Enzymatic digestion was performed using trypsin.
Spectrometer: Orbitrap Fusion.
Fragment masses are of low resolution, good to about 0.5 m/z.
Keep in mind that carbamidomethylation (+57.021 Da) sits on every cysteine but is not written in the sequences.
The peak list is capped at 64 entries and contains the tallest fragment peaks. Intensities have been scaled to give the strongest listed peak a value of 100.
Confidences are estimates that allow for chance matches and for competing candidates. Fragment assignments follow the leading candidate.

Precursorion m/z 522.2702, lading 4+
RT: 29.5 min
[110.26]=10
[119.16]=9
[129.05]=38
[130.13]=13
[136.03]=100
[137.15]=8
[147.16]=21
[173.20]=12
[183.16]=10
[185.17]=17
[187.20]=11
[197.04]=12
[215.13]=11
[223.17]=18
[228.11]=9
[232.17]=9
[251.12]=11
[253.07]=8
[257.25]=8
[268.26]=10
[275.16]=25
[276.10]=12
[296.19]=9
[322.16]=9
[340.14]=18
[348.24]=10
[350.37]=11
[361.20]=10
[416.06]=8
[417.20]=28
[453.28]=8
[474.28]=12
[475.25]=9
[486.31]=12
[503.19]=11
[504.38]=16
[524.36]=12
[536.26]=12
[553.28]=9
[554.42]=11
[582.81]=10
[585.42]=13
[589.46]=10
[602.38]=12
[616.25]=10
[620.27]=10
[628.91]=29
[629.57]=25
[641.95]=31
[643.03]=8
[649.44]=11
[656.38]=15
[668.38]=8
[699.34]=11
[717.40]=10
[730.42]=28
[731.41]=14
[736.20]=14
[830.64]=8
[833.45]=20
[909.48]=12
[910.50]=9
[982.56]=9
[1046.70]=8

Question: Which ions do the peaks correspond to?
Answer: 110.26 -> immonium H, 129.05 -> y1-H2O, 136.03 -> immonium Y, 147.16 -> y1, 223.17 -> a2, 251.12 -> b2, 257.25 -> y2-H2O, 275.16 -> y2, 416.06 -> b7 2+, 503.19 -> b4, 536.26 -> y4-NH3, 553.28 -> y4, 589.46 -> b10 2+, 616.25 -> b5, 628.91 -> y10 2+, 641.95 -> y16 3+, 668.38 -> y5, 699.34 -> b6-H2O, 717.40 -> b6, 736.20 -> y12 2+, 830.64 -> b7, 909.48 -> y7, 1046.70 -> y8

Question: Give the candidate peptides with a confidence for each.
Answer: YSDHITIPIHIQDYDKK [99%]

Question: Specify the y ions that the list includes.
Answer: y1, y2, y4, y5, y7, y8, y10, y12 and y16.

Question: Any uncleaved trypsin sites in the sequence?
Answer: It contains 1, located after K16.

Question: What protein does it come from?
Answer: Chaperone protein HtpG (htpG, P57555), residues 202 to 218.